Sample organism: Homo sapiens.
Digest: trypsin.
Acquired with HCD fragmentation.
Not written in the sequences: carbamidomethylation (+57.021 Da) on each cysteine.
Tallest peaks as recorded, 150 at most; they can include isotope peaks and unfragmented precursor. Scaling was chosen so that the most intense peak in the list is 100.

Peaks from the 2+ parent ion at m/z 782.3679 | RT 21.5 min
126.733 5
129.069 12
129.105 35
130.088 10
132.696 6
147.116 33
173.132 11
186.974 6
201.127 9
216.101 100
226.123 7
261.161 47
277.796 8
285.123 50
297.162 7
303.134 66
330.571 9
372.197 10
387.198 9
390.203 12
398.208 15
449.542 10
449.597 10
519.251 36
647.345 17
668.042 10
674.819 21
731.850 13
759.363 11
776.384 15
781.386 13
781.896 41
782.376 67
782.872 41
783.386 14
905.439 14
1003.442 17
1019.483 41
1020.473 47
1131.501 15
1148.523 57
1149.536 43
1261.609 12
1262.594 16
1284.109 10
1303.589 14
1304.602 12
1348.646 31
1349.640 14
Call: TNSLQN(+0.98)EEKEENK
Confidence in the match: 75%
Other contenders: TNSLQ(+0.98)NEEKEENK (prob. 25%)
These differ only in where the modification sits.
Protein: Sperm surface protein Sp17 (SPA17, Q15506) | Location: 139-151 | Species: Homo sapiens
Fragment annotation (best match):
147.116  y1+ +K
261.161  y2+ +N
390.203  y3+ +E
519.251  y4+ +E
647.345  y5+ +K
776.384  y6+ +E
905.439  y7+ +E
1020.473  y8+ +N(+0.98)
1148.523  y9+ +Q
1261.609  y10+ +L
1348.646  y11+ +S
674.819  y11++
731.850  y12++ +N
216.101  b2+ +TN
303.134  b3+ +S
1303.589  b11+
129.105  y1-H2O+
130.088  y1-NH3+
372.197  y3-H2O+
759.363  y6-NH3+
1003.442  y8-NH3+
1131.501  y9-NH3+
285.123  b3-H2O+
398.208  b4-H2O+
782.376  prec++
173.132  internal-SL-CO
201.127  internal-SL
782.872  prec++ 13C
1149.536  y9+ 13C
1304.602  b11+ 13C
1349.640  y11+ 13C